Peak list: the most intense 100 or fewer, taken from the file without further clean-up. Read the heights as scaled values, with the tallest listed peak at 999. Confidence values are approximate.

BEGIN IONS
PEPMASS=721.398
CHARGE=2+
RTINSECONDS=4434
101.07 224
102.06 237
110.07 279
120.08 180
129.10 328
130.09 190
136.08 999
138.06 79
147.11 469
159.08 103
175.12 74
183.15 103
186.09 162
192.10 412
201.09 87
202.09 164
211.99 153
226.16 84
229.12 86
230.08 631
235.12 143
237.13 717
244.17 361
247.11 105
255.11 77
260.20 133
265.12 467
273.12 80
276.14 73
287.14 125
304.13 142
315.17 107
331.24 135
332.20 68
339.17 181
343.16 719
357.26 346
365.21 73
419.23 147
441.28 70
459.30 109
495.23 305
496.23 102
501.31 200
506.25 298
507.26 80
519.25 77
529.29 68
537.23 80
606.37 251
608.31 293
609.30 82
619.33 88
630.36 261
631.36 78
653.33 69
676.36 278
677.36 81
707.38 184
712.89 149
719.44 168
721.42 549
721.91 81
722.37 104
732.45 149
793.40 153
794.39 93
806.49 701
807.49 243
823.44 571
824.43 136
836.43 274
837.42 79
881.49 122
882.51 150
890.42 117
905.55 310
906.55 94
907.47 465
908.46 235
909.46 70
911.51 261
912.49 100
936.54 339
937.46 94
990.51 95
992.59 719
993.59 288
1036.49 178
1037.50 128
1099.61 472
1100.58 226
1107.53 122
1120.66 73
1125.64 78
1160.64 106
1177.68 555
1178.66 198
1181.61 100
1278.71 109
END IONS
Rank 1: YTGQSVSLFQALK
ID confidence: very strong, 99%
Not ruled out: none
Mods: none
Molecular formula: C66H104N16O20
Monoisotopic mass: 1440.7613 Da
Intensity explained: 39%
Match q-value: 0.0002
Source protein: Plectin (PLEC, Q15149)
Taxon: Homo sapiens
Observed mass: 1440.781 Da
Peak annotations: imm. Q at 101.07; imm. F at 120.08; y1-H2O at 129.10; y1-NH3 at 130.09; imm. Y at 136.08; y1 at 147.11; a2 at 237.13; b2-H2O at 247.11; int GQS-H2O at 255.11; y2 at 260.20; b2 at 265.12; int GQS at 273.12; int TGQ at 287.14; b3-H2O at 304.13; y3 at 331.24; y4 at 459.30; b5 at 537.23; y5 at 606.37; parent-NH3^2 at 712.89; y6 at 719.44; y7 at 806.49; y7 isotope at 807.49; b8 at 836.43; y8 at 905.55; y8 isotope at 906.55; y9 at 992.59; y10 at 1120.66; y11-NH3 at 1160.64; y11 at 1177.68; y12 at 1278.71

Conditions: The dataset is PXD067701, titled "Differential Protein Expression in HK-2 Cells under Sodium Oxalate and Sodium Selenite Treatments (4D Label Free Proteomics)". The specimen is from Homo sapiens. Sample conditions: strain: HK-2; material: cells; treatment: sodium oxalate. The protease used was trypsin. Instrument: Q Exactive; fragmentation: HCD.